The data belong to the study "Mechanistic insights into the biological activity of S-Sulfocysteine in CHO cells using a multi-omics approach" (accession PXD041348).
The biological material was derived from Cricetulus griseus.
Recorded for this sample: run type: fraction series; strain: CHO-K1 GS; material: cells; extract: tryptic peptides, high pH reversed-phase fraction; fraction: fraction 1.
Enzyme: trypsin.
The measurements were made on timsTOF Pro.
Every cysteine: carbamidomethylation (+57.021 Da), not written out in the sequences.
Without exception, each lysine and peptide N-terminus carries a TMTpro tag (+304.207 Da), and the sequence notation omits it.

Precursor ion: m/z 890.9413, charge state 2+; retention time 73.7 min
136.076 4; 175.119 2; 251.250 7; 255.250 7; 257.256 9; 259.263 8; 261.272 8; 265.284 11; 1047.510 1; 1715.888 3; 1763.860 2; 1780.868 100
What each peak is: {"imm. Y": 136.08, "y1": 175.12, "y9": 1047.51, "p": 1780.87}
Putative IDs:
  GEQDTYAISSYSR (60%)